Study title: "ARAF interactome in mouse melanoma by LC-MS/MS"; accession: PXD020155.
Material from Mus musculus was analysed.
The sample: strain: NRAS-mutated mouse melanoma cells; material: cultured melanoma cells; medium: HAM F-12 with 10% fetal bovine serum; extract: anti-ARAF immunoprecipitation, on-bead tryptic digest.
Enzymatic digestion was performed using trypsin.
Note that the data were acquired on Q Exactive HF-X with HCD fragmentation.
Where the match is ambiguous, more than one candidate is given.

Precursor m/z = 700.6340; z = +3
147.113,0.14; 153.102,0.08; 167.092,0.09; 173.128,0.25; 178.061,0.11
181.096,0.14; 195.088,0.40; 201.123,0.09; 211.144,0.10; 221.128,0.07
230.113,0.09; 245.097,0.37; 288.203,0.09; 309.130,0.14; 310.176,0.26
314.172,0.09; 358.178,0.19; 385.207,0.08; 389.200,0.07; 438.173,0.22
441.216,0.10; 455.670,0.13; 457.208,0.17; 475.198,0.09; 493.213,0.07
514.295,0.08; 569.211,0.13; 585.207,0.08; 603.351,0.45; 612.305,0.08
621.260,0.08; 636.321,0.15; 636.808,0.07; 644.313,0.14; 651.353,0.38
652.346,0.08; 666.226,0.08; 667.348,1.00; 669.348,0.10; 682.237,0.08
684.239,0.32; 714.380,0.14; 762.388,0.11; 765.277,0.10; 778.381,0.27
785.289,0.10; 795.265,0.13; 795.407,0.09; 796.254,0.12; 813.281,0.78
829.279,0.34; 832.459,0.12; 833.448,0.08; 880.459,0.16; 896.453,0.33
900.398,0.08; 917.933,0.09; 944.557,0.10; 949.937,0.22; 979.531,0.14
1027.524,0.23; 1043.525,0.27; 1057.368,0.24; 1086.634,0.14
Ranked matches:
* GHNEMDEPM[Oxidation]FTQPLM[Oxidation]YK (firm)
Molecular formula: C90H134N22O30S3
Calculated mass: 2098.8798 Da
Mass error: +0.2 ppm
Matched intensity: 61%
Annotated peaks: 147.113 [y1], 310.176 [y2], 457.208 [y3], 667.348 [y5], 795.407 [y6], 896.453 [y7], 1043.525 [y8], 644.313 [y10++], 195.088 [b2], 309.130 [b3], 438.173 [b4], 569.211 [b5], 684.239 [b6], 813.281 [b7], 455.670 [b8++], 1057.368 [b9], 603.351 [y5-CH4SO], 778.381 [y6-NH3], 832.459 [y7-CH4SO], 666.226 [b6-H2O], 795.265 [b7-H2O], 796.254 [b7-NH3], 167.092 [a2], 785.289 [a7], 211.144 [internal PL], 230.113 [internal TQ], 245.097 [internal PM[Oxidation]], 358.178 [internal PLM[Oxidation]], 493.213 [internal PM[Oxidation]FT]